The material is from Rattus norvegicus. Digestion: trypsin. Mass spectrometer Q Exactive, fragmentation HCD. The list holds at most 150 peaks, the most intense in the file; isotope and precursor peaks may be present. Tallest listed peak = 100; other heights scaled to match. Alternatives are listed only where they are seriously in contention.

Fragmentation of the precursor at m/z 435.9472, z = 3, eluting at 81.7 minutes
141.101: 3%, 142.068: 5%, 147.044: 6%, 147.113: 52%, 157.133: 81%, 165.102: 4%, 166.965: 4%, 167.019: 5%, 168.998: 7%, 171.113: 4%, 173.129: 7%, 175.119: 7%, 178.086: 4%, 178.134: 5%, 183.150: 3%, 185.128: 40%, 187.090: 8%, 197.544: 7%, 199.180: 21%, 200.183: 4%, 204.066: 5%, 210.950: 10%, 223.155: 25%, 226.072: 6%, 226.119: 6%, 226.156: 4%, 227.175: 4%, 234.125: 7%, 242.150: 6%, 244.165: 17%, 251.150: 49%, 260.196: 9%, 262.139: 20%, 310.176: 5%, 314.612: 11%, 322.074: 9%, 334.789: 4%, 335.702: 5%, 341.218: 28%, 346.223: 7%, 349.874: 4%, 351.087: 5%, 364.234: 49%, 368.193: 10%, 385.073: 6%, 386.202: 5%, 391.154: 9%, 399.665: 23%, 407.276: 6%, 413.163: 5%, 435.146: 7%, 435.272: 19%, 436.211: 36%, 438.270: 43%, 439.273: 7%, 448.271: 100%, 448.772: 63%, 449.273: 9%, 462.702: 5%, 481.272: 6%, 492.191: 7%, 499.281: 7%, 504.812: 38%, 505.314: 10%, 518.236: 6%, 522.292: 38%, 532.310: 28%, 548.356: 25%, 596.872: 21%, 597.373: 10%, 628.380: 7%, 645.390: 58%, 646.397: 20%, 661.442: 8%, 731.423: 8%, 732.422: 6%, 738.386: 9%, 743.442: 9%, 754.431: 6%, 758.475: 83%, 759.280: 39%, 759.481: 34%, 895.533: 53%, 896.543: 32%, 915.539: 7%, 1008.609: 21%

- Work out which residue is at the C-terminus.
  That is lysine (K).

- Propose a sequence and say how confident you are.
  1. LAILHLINGTIK, confident

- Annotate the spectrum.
  147.113 y1, 260.196 y2, 532.310 y5, 645.390 y6, 758.475 y7, 895.533 y8, 448.271 y8++, 1008.609 y9, 504.812 y9++, 596.872 y11++, 185.128 b2, 548.356 b5, 661.442 b6, 157.133 a2, 199.180 int IL-CO, 223.155 int LH-CO, 227.175 int IL, 251.150 int LH, 341.218 int LIN, 364.234 int ILH, 386.202 int INGT, 435.272 int AILH, 200.183 int IL-CO M+1, 448.772 y8++ M+1, 449.273 y8++ M+2, 505.314 y9++ M+1, 597.373 y11++ M+1, 646.397 y6 M+1, 759.481 y7 M+1, 896.543 y8 M+1

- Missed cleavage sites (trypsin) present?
  None present.

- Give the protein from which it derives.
  Vir like m6A methyltransferase associated (Virma, D3ZKC9), residues 1365 to 1376.

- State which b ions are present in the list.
  b2, b5 and b6.

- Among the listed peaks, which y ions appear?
  y1, y2, y5, y6, y7, y8, y9 and y11.